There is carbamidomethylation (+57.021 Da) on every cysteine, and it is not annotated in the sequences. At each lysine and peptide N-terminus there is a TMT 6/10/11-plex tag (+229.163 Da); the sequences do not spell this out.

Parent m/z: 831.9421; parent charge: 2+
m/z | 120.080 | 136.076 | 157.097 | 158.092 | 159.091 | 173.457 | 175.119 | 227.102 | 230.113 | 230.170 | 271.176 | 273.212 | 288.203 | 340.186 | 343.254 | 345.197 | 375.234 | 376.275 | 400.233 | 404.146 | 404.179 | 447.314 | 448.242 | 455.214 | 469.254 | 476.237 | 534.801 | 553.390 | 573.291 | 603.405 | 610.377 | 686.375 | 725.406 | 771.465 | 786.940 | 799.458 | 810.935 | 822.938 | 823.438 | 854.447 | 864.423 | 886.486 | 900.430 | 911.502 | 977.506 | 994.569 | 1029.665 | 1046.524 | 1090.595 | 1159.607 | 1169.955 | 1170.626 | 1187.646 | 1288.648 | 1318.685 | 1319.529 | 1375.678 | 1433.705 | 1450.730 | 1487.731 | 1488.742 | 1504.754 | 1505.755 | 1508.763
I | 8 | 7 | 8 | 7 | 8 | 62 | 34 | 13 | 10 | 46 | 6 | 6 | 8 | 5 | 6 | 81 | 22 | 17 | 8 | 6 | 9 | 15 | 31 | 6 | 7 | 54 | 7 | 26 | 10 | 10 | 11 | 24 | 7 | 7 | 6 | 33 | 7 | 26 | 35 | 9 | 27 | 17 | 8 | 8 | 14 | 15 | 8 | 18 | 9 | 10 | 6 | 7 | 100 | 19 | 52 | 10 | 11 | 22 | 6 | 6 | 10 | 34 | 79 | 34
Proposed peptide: DMPLLSCLESLR
Match confidence: 99%
Close rivals: none
Modifications: only the fixed ones; Calculated monoisotopic mass: 1661.8684 Da; Matched intensity: 57%; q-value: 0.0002; Taxon: Homo sapiens; Neutral mass: 1661.870 Da; Order not shown by the fragments: none
Assigned peaks:
* 175.12 = y1+
* 288.20 = y2+
* 375.23 = y3+
* 864.42 = y7+
* 977.51 = y8+
* 1090.60 = y9+
* 1187.65 = y10+
* 1318.69 = y11+
* 345.20 = b1+
* 476.24 = b2+
* 573.29 = b3+
* 686.38 = b4+
* 799.46 = b5+
* 886.49 = b6+
* 1046.52 = b7+
* 1159.61 = b8+
* 1288.65 = b9+
* 1375.68 = b10+
* 158.09 = y1-NH3+
* 271.18 = y2-NH3+
* 1170.63 = y10-NH3+
* 448.24 = a2+
* 771.47 = a5+
* 822.94 = prec-H2O++
* 230.17 = intact tag
* 823.44 = prec-H2O++ 13C
Probably mixed in: LPIPESQVITINPELPVEEAAEDYAK, charge 4, m/z 831.71; its peaks: y1+ 376.28, y2+ 447.31, b3+ 553.39, y3+ 610.38, y4+ 725.41, y5+ 854.45, y11+ 1450.73

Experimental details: Biological source: Homo sapiens. The study asks why semen from a short ejaculatory abstinence gives better sperm quality and IVF outcomes. Normal men gave a semen sample after 3–7 days of abstinence and a second one after 1–3 hours, and sperm proteomes and protein lysine modifications were compared between the two abstinence periods. Sample conditions: material: sperm from semen; clinical group: normal. The protein sample was treated with trypsin for digestion. Instrument used: Orbitrap Fusion. Fragmentation used: HCD.